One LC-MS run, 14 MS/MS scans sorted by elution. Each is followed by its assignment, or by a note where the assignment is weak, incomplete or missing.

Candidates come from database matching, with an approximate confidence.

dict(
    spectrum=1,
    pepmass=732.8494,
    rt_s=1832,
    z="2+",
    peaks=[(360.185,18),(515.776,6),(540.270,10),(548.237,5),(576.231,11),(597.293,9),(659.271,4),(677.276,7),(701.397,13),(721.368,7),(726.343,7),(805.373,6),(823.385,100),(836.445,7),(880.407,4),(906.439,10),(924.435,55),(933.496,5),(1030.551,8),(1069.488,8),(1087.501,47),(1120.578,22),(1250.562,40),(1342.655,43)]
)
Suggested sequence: LTYYTPE[+57.0215]YETK
ID confidence: 30%
Not ruled out: LTYYTPEYETK[+57.0215] (confidence 25%); LTYYTPEYE[+57.0215]TK (confidence 20%)
Measured neutral mass: 1463.684 Da
Fragment annotation (top candidate):
  540.270 y4
  548.237 internal YTPE[+57.0215]
  576.231 internal PE[+57.0215]YE
  805.373 y6-H2O
  823.385 y6
  924.435 y7
  1069.488 y8-H2O
  1087.501 y8
  1250.562 y9

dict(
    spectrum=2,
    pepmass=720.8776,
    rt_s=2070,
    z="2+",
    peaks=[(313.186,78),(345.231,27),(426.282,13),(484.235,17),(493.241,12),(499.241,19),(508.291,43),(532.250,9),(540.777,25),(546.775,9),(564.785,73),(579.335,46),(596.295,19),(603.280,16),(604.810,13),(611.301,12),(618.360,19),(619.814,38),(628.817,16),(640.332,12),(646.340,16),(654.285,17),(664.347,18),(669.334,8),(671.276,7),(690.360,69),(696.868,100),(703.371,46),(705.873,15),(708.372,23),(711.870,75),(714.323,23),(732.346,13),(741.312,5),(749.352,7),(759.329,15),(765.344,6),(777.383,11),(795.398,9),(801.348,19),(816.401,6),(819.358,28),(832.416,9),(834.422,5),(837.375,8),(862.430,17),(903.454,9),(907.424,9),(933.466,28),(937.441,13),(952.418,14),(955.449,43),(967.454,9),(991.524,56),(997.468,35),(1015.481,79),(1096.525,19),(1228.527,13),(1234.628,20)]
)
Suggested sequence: no peptide assigned
Measured neutral mass: 1439.741 Da

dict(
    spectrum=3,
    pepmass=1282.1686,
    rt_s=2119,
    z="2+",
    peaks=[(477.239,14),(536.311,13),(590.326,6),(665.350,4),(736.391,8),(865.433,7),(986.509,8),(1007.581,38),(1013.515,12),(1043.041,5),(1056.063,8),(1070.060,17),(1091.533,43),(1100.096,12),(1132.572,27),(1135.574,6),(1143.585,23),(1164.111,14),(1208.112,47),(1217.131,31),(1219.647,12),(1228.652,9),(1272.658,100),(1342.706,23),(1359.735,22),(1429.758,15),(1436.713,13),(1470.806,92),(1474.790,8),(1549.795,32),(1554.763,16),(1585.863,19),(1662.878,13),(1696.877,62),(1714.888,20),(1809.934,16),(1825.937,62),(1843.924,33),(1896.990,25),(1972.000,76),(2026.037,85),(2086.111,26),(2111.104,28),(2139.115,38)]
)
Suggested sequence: YAELLGAEERPLKPEEAELFEK via the M+2 peak
ID confidence: 99%
Mods: none | Elemental formula: C116H181N27O38 | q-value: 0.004 | Measured neutral mass: 2562.323 Da (M+2 peak)
Fragment annotation:
  477.239 b4
  536.311 y4
  590.326 b5
  665.350 y5
  736.391 y6
  865.433 y7
  986.509 y17++
  1013.515 b18++
  1043.041 y18++
  1070.060 b19++
  1091.533 y9
  1132.572 b10
  1143.585 b20++
  1164.111 y20++
  1208.112 b21++
  1272.658 p-NH3++
  1342.706 b12
  1429.758 y12
  1470.806 b13
  1585.863 y13
  1696.877 b15
  1714.888 y14
  1825.937 b16
  1843.924 y15
  1896.990 b17
  1972.000 y17
  2026.037 b18
  2111.104 a19
  2139.115 b19

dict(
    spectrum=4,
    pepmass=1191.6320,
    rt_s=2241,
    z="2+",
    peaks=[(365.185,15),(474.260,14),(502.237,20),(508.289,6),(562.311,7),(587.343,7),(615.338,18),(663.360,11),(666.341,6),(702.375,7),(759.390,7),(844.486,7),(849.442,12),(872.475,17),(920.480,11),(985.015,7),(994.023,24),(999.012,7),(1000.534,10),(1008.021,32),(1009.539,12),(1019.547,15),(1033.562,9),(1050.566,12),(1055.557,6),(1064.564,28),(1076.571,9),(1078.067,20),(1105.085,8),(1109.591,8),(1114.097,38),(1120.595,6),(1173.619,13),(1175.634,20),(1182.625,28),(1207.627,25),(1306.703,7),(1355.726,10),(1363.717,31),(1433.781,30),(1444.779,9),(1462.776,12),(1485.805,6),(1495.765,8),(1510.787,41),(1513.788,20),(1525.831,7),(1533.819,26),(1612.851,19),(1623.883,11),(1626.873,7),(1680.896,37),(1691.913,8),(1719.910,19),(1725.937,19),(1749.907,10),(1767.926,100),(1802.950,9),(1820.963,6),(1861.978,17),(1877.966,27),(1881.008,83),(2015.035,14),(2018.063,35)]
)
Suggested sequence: LNHHLSGLFGVSSLAWTGHLVH
ID confidence: 99%
Mods: none | Elemental formula: C110H164N32O28 | Precursor mass error: +4.3 ppm | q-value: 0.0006 | Measured neutral mass: 2381.249 Da
Fragment annotation:
  562.311 y5
  587.343 a5
  615.338 b5
  663.360 y6
  702.375 b6
  759.390 b7
  844.486 a8
  849.442 y7
  872.475 b8
  920.480 y8
  999.012 b19-H2O++
  1000.534 y19-H2O++
  1008.021 b19++
  1009.539 y19++
  1019.547 b9
  1033.562 y9
  1055.557 b20-H2O++
  1064.564 b20++
  1076.571 b10
  1078.067 y20++
  1105.085 b21-H2O++
  1114.097 b21++
  1120.595 y10
  1175.634 b11
  1182.625 p-H2O++
  1207.627 y11
  1306.703 y12
  1363.717 y13
  1444.779 b14-H2O
  1462.776 b14
  1510.787 y14
  1533.819 b15
  1623.883 y15
  1680.896 y16
  1691.913 a16
  1719.910 b16
  1749.907 y17-H2O
  1767.926 y17
  1802.950 b17-H2O
  1820.963 b17
  1877.966 b18
  1881.008 y18
  2015.035 b19
  2018.063 y19

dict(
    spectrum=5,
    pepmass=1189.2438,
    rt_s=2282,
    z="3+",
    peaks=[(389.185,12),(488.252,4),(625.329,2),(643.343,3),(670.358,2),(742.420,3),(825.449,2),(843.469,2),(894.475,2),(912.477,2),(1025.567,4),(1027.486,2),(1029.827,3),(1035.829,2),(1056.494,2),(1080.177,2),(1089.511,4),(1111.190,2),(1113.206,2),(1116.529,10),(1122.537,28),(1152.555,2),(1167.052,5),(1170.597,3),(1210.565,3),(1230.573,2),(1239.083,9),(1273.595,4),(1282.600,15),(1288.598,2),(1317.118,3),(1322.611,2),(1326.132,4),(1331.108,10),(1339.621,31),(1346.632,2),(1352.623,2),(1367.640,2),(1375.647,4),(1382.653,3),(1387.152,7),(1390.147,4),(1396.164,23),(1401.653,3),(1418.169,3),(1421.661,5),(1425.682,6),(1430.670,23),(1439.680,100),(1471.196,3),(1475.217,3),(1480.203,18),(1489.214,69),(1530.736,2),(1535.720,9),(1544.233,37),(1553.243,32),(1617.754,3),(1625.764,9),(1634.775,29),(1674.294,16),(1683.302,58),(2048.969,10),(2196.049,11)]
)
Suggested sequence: unassigned
Measured neutral mass: 3564.710 Da

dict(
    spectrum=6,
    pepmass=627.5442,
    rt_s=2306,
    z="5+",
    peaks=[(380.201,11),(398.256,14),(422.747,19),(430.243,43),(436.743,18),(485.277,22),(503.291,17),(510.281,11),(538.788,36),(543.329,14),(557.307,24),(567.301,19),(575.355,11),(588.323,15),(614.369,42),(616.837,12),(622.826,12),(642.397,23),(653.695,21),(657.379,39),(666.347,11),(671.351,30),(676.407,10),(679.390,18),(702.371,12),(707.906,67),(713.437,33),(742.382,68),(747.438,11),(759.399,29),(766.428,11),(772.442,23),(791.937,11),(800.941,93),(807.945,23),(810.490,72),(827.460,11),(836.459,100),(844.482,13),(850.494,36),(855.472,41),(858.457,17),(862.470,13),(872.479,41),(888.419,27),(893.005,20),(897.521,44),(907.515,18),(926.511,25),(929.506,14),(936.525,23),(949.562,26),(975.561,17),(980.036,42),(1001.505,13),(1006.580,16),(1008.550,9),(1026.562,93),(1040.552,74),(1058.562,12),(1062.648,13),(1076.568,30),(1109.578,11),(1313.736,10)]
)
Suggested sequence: LNHHLSGLFGVSSLAWTGH[+57.0215]LVHVAIPASR
ID confidence: 70%
Measured neutral mass: 3132.685 Da
Fragment annotation:
  380.201 b7++
  430.243 y4
  436.743 b8++
  510.281 b9++
  538.788 b10++
  543.329 y5
  588.323 b11++
  614.369 y6
  653.695 y18+++
  657.379 y12++
  666.347 b13-H2O++
  702.371 b6
  707.906 y13++
  713.437 y7
  759.399 b7
  791.937 y14-H2O++
  800.941 y14++
  827.460 y15-H2O++
  836.459 y15++
  844.482 a8
  850.494 y8
  872.479 b8
  893.005 y16++
  936.525 y17++
  949.562 y9
  980.036 y18++
  1058.562 b10-H2O
  1062.648 y10
  1076.568 b10

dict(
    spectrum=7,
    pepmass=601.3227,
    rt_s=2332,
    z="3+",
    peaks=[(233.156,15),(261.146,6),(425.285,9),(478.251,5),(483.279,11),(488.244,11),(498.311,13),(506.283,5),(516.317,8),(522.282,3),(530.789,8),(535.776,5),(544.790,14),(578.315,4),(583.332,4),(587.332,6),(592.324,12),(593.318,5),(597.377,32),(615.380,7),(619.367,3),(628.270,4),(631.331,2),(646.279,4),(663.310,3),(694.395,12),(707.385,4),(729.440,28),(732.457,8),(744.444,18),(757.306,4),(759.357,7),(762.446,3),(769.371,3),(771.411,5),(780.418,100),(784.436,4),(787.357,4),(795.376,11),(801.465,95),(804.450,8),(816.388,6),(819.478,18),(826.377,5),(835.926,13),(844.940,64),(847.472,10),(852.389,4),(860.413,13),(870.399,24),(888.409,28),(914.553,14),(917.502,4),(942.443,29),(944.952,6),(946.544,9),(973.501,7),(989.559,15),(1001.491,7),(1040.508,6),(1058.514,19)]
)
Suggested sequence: none found
Measured neutral mass: 1800.946 Da

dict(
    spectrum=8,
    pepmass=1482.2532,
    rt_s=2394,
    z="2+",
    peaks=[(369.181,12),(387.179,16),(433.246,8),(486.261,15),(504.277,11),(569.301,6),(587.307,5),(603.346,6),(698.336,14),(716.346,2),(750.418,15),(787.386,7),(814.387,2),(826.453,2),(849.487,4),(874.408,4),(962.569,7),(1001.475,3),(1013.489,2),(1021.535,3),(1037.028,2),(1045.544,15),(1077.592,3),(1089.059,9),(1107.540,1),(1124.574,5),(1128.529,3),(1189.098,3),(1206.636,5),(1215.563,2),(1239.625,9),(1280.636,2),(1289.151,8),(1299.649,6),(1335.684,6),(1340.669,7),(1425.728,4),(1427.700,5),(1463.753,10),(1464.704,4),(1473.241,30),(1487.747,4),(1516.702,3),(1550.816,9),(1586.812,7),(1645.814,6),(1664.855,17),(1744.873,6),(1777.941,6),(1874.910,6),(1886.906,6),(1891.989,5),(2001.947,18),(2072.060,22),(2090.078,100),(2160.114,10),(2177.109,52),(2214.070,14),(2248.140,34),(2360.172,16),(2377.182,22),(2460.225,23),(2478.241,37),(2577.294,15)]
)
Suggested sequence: [+42.0106]-ASSVVTEASPTNLNSKEEDLVFVAGATGK
ID confidence: 70%
Measured neutral mass: 2962.492 Da
Fragment annotation:
  369.181 b4-H2O
  433.246 y5
  486.261 b5
  504.277 y6
  569.301 b6-H2O
  587.307 b6
  603.346 y7
  698.336 b7-H2O
  716.346 b7
  750.418 y8
  787.386 b8
  849.487 y9
  874.408 b9
  962.569 y10
  1001.475 b19++
  1037.028 y20-NH3++
  1045.544 y20++
  1077.592 y11
  1089.059 y21++
  1107.540 b21++
  1124.574 y22++
  1189.098 y23++
  1206.636 y12
  1239.625 y24++
  1280.636 y25-NH3++
  1289.151 y25++
  1299.649 b13
  1335.684 y13
  1425.728 y28++
  1463.753 y14
  1473.241 p-H2O++
  1550.816 y15
  1664.855 y16
  1777.941 y17
  1886.906 b18
  1891.989 y18
  2001.947 b19
  2072.060 y20-H2O
  2090.078 y20
  2160.114 y21-NH3
  2177.109 y21
  2214.070 b21
  2248.140 y22
  2360.172 y23-NH3
  2377.182 y23
  2460.225 b23
  2478.241 y24
  2577.294 y25

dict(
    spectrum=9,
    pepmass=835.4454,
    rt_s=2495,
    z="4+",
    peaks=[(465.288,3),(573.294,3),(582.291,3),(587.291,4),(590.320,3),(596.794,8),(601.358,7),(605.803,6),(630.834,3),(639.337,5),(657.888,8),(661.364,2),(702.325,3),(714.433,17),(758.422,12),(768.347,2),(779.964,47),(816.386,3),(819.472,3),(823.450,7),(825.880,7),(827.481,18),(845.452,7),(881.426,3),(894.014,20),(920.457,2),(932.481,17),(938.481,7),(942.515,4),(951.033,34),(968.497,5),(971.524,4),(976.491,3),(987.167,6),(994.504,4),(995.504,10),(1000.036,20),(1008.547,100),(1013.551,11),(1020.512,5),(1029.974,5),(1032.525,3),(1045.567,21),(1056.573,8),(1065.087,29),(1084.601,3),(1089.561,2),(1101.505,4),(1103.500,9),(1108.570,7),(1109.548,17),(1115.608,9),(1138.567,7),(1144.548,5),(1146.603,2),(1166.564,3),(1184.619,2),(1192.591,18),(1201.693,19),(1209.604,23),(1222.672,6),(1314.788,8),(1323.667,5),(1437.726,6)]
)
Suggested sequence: not identified
Measured neutral mass: 3337.752 Da

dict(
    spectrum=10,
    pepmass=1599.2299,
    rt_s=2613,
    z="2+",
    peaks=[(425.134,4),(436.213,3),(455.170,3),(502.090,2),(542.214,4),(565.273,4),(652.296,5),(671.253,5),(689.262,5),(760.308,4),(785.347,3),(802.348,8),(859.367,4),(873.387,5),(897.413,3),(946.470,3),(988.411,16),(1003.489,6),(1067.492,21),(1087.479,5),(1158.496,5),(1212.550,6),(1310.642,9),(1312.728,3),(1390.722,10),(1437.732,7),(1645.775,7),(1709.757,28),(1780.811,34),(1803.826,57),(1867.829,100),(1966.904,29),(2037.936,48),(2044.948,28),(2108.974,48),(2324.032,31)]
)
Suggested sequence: EVEDSELADVAAVSAGNNDEIGNMIAEAM[+15.9949]SK via the M+2 peak
ID confidence: 55%
Not ruled out: EVEDSELADVAAVSAGNNDEIGNM[+15.9949]IAEAMSK via the M+2 peak (confidence 35%)
Measured neutral mass: 3196.445 Da (M+2 peak)
Fragment annotation (top candidate):
  455.170 b4-H2O
  542.214 b5-H2O
  652.296 y6
  671.253 b6-H2O
  689.262 b6
  802.348 b7
  873.387 b8
  946.470 y9-CH4SO
  988.411 b9
  1003.489 y10-CH4SO
  1067.492 y10
  1087.479 b10
  1709.757 y16
  1780.811 y17
  1803.826 y18-CH4SO
  1867.829 y18
  1966.904 y19
  2037.936 y20
  2108.974 y21

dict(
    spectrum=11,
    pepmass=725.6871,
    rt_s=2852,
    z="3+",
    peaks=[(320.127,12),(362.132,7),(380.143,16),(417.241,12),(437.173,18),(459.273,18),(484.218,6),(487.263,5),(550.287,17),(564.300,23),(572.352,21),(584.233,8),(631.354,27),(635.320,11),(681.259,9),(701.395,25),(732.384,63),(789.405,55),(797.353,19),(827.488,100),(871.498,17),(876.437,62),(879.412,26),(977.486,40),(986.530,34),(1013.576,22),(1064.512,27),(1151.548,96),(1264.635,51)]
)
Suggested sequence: [+27.9949]-TSYGFDVLLSSTSGPAFNAGR
ID confidence: 50%
Not ruled out: TS[+27.9949]YGFDVLLSSTSGPAFNAGR (confidence 25%); T[+27.9949]SYGFDVLLSSTSGPAFNAGR (confidence 10%)
Measured neutral mass: 2174.039 Da
Fragment annotation (top candidate):
  320.127 internal GFD
  362.132 b3-H2O
  380.143 b3
  437.173 b4
  564.300 y5
  584.233 b5
  635.320 y6
  681.259 b6-H2O
  732.384 y7
  789.405 y8
  876.437 y9
  977.486 y10
  1064.512 y11
  1151.548 y12
  1264.635 y13

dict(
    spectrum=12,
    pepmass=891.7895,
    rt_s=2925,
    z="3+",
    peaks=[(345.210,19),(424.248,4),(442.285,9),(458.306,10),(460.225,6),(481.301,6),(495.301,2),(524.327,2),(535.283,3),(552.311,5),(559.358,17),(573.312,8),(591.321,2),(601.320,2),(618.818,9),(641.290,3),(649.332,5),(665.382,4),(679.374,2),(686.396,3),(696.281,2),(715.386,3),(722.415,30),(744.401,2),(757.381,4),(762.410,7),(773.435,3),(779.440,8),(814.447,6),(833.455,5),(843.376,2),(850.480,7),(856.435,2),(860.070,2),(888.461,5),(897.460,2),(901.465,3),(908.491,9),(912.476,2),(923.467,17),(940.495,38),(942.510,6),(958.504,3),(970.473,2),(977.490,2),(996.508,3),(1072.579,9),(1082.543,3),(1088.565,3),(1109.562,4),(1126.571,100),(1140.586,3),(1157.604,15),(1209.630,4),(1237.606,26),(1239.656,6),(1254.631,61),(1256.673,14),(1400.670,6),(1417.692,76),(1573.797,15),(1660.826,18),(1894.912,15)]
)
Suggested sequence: GGALGPVNIAYSGVYQWW[+31.9898]YTIGLR
ID confidence: 90%
Mods: dioxidation on W18 | Elemental formula: C126H181N31O34 | Precursor mass error: +3.0 ppm | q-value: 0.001 | Measured neutral mass: 2672.347 Da
Fragment annotation:
  458.306 y4
  552.311 b7
  559.358 y5
  618.818 y9-H2O++
  649.332 b8-NH3
  696.281 internal YQWW[+31.9898]
  722.415 y6
  762.410 b9-NH3
  779.440 b9
  833.455 b10-NH3
  850.480 b10
  923.467 y7-NH3
  940.495 y7
  996.508 b11-NH3
  1082.543 b12-H2O
  1109.562 y8-NH3
  1126.571 y8
  1140.586 b13-NH3
  1157.604 b13
  1237.606 y9-NH3
  1239.656 b14-NH3
  1254.631 y9
  1256.673 b14
  1400.670 y10-NH3
  1417.692 y10
  1573.797 y12
  1660.826 y13
  1894.912 y15

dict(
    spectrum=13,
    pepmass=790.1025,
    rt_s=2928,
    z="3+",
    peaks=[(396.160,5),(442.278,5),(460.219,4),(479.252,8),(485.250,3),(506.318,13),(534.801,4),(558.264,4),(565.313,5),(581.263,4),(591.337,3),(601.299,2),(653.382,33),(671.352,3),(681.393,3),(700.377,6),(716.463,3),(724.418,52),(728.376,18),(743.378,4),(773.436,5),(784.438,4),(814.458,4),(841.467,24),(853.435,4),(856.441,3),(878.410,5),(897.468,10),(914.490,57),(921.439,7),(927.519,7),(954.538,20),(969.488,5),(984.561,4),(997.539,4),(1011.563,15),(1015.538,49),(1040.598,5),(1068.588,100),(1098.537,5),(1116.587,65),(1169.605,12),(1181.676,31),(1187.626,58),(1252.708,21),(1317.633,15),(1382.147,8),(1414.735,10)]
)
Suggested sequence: AVGVTHYLLGGIATTW[+3.9949]AFFLAR
ID confidence: 90%
Mods: oxidation to kynurenine on W16 | Elemental formula: C113H170N28O28 | Precursor mass error: +5.0 ppm | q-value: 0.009 | Measured neutral mass: 2367.286 Da
Fragment annotation:
  506.318 y4
  534.801 b11++
  565.313 b6
  591.337 b12++
  653.382 y5
  700.377 a7
  724.418 y6
  728.376 b7
  784.438 p-NH3+++
  841.467 b8
  897.468 y7-NH3
  914.490 y7
  954.538 b9
  997.539 y8-H2O
  1011.563 b10
  1015.538 y8
  1040.598 a11
  1068.588 b11
  1116.587 y9
  1169.605 y10-H2O
  1181.676 b12
  1187.626 y10
  1252.708 b13
  1414.735 y13

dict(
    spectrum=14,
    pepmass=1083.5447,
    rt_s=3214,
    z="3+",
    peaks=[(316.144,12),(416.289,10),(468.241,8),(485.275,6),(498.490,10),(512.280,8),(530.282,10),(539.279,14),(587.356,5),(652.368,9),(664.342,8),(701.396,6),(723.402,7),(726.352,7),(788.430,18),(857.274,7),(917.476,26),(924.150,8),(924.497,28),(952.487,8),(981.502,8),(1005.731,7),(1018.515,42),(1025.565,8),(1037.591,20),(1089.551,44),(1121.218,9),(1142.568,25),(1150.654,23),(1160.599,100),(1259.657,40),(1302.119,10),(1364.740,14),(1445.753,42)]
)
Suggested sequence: TVDLTPAAVEAIAESFGEWVAATESNGNGVIK via the M+2 peak
ID confidence: 90%
Mods: none | Elemental formula: C143H224N36O50 | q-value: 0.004 | Measured neutral mass: 3247.612 Da (M+2 peak)
Fragment annotation:
  416.289 y4
  512.280 b5-H2O
  530.282 b5
  587.356 y6
  701.396 y7
  788.430 y8
  917.476 y9
  1018.515 y10
  1089.551 y11
  1142.568 y12-H2O
  1160.599 y12
  1259.657 y13
  1302.119 y26-NH3++
  1445.753 y14

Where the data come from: Organism: Arabidopsis thaliana. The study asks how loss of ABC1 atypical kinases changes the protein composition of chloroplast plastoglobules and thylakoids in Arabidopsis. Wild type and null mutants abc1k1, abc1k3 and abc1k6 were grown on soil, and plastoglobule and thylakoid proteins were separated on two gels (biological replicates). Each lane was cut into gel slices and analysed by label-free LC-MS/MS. The sample: strain: Col-0; time: 2.5 weeks growth; medium: soil, 16 hour photoperiod. Digested with trypsin. Instrument for these spectra: Q Exactive.